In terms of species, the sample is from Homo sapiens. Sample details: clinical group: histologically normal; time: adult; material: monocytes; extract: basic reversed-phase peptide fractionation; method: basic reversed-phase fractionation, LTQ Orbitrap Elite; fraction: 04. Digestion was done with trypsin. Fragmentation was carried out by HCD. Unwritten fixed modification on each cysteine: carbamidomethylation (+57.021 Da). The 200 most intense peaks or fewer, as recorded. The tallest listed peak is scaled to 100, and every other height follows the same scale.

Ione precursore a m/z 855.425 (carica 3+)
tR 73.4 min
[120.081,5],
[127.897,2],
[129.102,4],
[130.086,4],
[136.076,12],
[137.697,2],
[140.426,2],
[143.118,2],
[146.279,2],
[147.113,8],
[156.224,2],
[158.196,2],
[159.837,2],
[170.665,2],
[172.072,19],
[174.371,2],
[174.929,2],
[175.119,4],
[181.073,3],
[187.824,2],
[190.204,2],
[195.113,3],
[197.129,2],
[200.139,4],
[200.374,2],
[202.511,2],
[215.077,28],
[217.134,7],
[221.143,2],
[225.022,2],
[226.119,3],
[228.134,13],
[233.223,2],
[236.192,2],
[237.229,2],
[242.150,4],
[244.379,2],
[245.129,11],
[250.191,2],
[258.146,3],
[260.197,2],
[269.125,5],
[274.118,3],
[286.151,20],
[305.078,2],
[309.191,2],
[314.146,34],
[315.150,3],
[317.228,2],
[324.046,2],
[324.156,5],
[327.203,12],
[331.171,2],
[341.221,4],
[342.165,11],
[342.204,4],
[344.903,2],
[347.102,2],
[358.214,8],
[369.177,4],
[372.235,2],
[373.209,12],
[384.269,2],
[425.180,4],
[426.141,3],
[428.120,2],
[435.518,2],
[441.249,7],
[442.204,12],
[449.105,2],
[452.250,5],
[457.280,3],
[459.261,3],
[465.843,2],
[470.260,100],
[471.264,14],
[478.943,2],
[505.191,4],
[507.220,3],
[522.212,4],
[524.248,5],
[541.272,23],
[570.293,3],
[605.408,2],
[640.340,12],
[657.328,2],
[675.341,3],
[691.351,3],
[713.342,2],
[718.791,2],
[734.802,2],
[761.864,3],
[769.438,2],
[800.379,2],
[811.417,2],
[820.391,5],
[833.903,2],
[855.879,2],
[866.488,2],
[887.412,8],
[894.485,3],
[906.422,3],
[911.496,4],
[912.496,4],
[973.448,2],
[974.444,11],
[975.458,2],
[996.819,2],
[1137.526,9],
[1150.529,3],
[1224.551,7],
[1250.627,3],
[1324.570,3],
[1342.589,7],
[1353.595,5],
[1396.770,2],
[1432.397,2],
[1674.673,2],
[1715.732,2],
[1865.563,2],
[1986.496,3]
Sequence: [+43.0058]-GNVQVVIPFLTESYSSSQDPPEK [99%]
Molecular formula: C113H174N28O40
Matched intensity: 63%
Source protein: Ubiquitin-like modifier-activating enzyme 1 (UBA1, P22314)
Residues: 605-627
Residues the ladder does not order: G1-N2, P8-T11, S13-Y14, Q18-D19, P21-E22
Peaks accounted for:
- 120.081: F immonium
- 129.102: y1-H2O
- 130.086: y1-NH3
- 136.076: Y immonium
- 147.113: y1
- 195.113: int. PP
- 200.139: int. VQ-CO
- 215.077: b2
- 217.134: int. PF-CO
- 228.134: int. VQ
- 245.129: int. PF
- 258.146: y2-H2O
- 286.151: a3
- 314.146: b3
- 315.150: b3+i
- 324.156: int. PPE
- 327.203: int. VQV
- 358.214: int. IPF
- 373.209: y3
- 425.180: b4-NH3
- 441.249: int. NVQV
- 442.204: b4
- 452.250: y4-H2O
- 457.280: int. VIPF
- 459.261: int. PFLT
- 470.260: y4
- 471.264: y4+i
- 524.248: b5-NH3
- 541.272: b5
- 640.340: b6
- 713.342: y6
- 800.379: y7
- 887.412: y8
- 906.422: y16²⁺
- 974.444: y9
- 1224.551: y11
- 1353.595: y12